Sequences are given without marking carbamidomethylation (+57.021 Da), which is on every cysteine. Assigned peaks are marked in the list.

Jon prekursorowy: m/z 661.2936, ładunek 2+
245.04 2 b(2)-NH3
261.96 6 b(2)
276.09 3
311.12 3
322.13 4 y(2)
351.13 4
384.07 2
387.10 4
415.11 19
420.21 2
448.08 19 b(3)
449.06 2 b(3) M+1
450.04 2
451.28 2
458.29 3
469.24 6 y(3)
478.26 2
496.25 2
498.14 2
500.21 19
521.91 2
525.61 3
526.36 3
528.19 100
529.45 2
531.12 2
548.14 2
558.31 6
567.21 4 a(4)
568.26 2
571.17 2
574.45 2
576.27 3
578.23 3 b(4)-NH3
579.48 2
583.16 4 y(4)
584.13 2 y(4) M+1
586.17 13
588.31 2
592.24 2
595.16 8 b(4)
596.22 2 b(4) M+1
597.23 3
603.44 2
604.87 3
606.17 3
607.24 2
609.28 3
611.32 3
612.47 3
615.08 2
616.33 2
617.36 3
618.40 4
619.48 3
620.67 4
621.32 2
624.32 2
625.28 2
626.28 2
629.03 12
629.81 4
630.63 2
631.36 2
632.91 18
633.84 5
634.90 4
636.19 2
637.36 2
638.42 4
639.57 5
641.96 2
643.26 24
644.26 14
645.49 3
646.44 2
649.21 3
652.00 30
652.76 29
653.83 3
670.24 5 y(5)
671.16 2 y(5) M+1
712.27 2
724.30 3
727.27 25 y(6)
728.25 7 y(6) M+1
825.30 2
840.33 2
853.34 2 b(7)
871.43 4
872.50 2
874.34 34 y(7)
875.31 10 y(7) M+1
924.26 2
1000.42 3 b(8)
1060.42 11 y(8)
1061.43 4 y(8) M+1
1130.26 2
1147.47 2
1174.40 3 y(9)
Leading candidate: M(+15.99)NWFGSNFFR (0.99)
Chemical formula: C62H80N16O15S; Calculated monoisotopic mass: 1320.5710 Da; Matched intensity: 27%; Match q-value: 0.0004; Measured neutral mass: 1320.573 Da; Order not fixed by the main ion series: F9-R10

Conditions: Sample details: run type: standard; material: synthetic tryptic peptide pool. Fragmentation: CID; instrument: Orbitrap Fusion ETD. MS2 resolution: low (0.5 m/z tolerance). Origin: chemical peptide synthesis.